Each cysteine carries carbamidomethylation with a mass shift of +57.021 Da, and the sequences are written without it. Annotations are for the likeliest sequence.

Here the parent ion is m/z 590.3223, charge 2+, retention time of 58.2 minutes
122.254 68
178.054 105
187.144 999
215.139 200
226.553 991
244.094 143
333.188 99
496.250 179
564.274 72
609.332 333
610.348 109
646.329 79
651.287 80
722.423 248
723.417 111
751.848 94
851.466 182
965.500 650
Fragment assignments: 333.188 [y(3) +SAR] | 496.250 [y(4) +Y] | 609.332 [y(5) +L] | 722.423 [y(6) +L] | 851.466 [y(7) +E] | 965.500 [y(8) +N] | 215.139 [b(2) +TI] | 187.144 [a(2)] | 244.094 [int(NE)]
Likeliest peptide: TINELLYSAR
Probability correct: 0.99
Close rivals: -
Bonds covered: 6 of 9
Species: Fervidobacterium islandicum
Observed mass: 1178.630 Da
Order not shown by the fragments: T1-I2, S8-R10

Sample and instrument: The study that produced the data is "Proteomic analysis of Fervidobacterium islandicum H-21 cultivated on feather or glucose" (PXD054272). Biological source: Fervidobacterium islandicum. Experimental condition: strain: H-21; genome: CP126499. Digested with trypsin. Run on Orbitrap Exploris 480.